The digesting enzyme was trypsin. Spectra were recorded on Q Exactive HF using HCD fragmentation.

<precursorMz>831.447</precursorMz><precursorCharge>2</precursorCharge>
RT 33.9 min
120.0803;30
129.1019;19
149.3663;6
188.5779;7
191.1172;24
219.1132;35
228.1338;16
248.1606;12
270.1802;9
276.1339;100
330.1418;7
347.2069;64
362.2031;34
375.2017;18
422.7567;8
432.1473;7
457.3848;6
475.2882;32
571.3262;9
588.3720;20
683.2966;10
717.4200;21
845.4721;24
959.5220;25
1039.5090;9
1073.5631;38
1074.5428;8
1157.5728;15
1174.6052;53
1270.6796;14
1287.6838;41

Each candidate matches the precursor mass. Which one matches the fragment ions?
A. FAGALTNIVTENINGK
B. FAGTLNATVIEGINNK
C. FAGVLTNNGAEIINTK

Answer: C
Count of matched b and y ions: 2 for A, 5 for B and 13 for C.

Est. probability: 0.99
Fragment annotation: [(120.0803, "imm F"), (129.1019, "y1-H2O"), (191.1172, "a2"), (219.1132, "b2"), (228.1338, "internal-IN"), (248.1606, "y2"), (270.1802, "internal-GVL"), (276.1339, "b3"), (330.1418, "internal-TNN"), (347.2069, "a4"), (362.2031, "y3"), (375.2017, "b4"), (475.2882, "y4"), (571.3262, "b6-H2O"), (588.3720, "y5"), (717.4200, "y6"), (845.4721, "y8"), (959.5220, "y9"), (1073.5631, "y10"), (1157.5728, "y11-NH3"), (1174.6052, "y11"), (1287.6838, "y12")]